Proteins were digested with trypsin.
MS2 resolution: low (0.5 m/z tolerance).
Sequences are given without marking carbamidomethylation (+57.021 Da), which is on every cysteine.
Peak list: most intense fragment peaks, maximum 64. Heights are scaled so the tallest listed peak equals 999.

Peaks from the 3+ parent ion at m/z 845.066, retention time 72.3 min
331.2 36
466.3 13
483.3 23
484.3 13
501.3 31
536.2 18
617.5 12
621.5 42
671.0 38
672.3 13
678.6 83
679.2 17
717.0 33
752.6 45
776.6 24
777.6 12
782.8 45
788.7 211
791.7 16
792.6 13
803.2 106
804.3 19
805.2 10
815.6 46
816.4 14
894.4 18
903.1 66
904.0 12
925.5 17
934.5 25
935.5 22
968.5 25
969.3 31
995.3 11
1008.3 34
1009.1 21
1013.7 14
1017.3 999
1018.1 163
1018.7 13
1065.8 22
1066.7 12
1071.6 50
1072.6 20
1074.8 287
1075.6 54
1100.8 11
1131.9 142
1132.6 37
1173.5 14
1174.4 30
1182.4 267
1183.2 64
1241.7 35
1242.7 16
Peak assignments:
- 934.5: y8
- 1071.6: y9
- 1241.7: y11
- 621.5: y11^2
- 671.0: y12^2
- 752.6: y13^2
- 903.1: y16^2
- 968.5: y17^2
- 1017.3: y18^2
- 678.6: y18^3
- 1074.8: y19^2
- 717.0: y19^3
- 1131.9: y20^2
- 1182.4: y21^2
- 788.7: y21^3
- 501.3: b5
- 1065.8: y19-H2O^2
- 483.3: b5-H2O
- 803.2: y14^2 or y7
- 1072.6: y9 isotope
- 1242.7: y11 isotope
Proposed sequence: AVTNDPMEATYVGIHMWAQAAEK
Reliability: 0.99
Modifications: none; Theoretical neutral mass: 2532.1777 Da; Matched intensity: 74%; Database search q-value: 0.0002; Observed mass: 2532.176 Da